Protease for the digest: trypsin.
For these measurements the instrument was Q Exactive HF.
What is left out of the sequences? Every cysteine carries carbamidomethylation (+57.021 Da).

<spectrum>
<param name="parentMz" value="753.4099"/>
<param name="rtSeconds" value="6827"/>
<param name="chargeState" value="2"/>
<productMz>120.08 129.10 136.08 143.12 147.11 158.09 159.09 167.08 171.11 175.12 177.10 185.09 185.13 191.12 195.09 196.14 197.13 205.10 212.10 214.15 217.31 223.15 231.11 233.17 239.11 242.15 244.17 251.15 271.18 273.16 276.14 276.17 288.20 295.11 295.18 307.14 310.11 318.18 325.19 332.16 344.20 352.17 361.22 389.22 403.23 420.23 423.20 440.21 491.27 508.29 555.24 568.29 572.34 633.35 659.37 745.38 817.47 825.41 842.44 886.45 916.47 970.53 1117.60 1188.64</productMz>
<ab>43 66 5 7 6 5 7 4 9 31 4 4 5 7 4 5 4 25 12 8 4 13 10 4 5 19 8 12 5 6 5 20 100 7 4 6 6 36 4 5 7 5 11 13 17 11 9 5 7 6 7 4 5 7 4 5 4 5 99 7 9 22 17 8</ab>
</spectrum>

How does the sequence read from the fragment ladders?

The precursor, m/z 753.4099 with charge state 2+, has neutral mass 1504.805 Da.

y series (read from the C-terminus; start 19.018, water plus a proton):
y1 175.12: +156.10 = R
y2 288.20: +113.08 = L/I
y3 403.23: +115.03 = D
y 745.38: +342.15 = residues not identified by this step
y 842.44: +97.06 = P
y 970.53: +128.09 = K
y 1117.60: +147.07 = F
y 1188.64: +71.04 = A
Spacing between the final y ion and MH+: 317.17 = residues not identified by this step

b series, N-terminal end first, starting from the mass of a proton (1.007):
b2 205.10: +204.09 = tentatively F + G, order unknown
b3 318.18: +113.08 = L/I
b4 389.22: +71.04 = A

The steps fix {204.09}LAFKP{342.15}DLR, where a mass stands for residues that they leave open. I and L are not distinguished.

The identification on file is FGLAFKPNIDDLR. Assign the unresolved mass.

FG accounts for the 204.09 gap (calc. 204.090).
NID accounts for the 342.15 gap (calc. 342.154).
The whole peptide comes to 1504.804 Da, against 1504.805 measured.

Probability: 99%
Marked peaks:
immonium F	120.08
internal GL-CO	143.12
y1-NH3	158.09
internal GL	171.11
y1	175.12
a2	177.10
internal LA	185.13
b2	205.10
internal PN	212.10
internal GLA	242.15
y2-NH3	271.18
internal FK	276.17
y2	288.20
b3	318.18
internal PNI	325.19
a4	361.22
b4	389.22
y3	403.23
internal PNID	440.21
internal PNIDD	555.24
y6	745.38
y7-NH3	825.41
y7	842.44
y8	970.53
y9	1117.60
y10	1188.64